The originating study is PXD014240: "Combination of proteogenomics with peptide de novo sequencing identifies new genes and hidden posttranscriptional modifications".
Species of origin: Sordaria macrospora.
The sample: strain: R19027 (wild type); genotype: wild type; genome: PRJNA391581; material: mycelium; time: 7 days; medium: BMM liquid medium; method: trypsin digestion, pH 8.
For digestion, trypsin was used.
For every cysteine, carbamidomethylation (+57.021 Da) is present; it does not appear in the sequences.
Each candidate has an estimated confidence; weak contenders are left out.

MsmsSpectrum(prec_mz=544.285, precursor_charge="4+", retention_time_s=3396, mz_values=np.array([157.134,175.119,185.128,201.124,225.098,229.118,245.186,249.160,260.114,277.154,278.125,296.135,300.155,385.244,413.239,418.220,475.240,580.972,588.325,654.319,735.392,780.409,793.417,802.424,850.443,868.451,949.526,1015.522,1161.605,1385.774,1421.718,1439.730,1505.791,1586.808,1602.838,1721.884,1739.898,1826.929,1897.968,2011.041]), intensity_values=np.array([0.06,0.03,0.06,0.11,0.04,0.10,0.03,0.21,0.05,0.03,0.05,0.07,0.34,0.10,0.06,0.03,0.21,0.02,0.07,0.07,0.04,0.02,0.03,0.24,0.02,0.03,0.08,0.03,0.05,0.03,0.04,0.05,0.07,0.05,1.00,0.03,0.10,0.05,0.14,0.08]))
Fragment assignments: 175.12 (y1+), 418.22 (y3+), 475.24 (y4+), 588.33 (y5+), 735.39 (y6+), 949.53 (y8+), 1161.61 (y10+), 1505.79 (y13+), 1602.84 (y14+), 1739.90 (y15+), 1826.93 (y16+), 1897.97 (y17+), 2011.04 (y18+), 277.15 (b2+), 1439.73 (b13+), 1586.81 (b14+), 850.44 (b15++), 1721.88 (y15-H2O+), 1421.72 (b13-H2O+), 249.16 (a2+), 157.13 (IA-CO internal), 185.13 (IA internal), 201.12 (DL-CO internal), 225.10 (SH internal), 229.12 (DL internal), 278.13 (ASH-H2O internal), 296.14 (ASH internal), 654.32 (PSTRPD internal)
Interpretation: YIASHPSTRPDLTFLGGWR
Posterior probability: 99%
Modifications: none | Formula: C100H148N28O27 | Calculated mass: 2173.1069 Da | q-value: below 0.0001 | Taxon: Sordaria macrospora | Observed mass: 2173.111 Da | Stretches of unproven order: S7-R9, P10-D11, L12-T13, G17-W18